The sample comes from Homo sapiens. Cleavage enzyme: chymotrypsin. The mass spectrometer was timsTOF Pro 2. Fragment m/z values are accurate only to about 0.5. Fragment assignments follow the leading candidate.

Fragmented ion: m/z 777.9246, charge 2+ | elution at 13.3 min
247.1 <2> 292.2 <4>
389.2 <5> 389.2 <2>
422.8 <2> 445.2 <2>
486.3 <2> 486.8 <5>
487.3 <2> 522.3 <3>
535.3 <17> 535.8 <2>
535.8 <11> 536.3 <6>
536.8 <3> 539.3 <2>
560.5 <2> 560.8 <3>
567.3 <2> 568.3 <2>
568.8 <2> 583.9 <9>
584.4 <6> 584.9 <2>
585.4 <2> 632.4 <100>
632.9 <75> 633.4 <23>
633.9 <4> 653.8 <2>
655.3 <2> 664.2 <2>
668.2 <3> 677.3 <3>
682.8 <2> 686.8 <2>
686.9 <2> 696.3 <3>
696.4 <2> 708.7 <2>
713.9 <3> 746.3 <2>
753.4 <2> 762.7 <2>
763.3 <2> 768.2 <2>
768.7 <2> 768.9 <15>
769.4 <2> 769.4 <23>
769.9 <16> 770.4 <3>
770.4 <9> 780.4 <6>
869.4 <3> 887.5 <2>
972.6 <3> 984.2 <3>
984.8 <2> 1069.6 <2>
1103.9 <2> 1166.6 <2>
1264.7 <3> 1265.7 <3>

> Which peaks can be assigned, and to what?
487.3 = y4, 584.4 = y5, 972.6 = y9, 486.8 = y9^2, 535.3 = y10^2, 583.9 = y11^2, 632.4 = y12^2, 713.9 = y13^2, 292.2 = b2, 389.2 = b3, 768.9 = prec-18^2

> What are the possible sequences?
1) QYPPPPPPPPPSRK (confidence 99%)

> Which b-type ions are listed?
b2 and b3.

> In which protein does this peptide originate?
Probable ATP-dependent RNA helicase DDX17 (DDX17, Q92841), residues 716 to 729.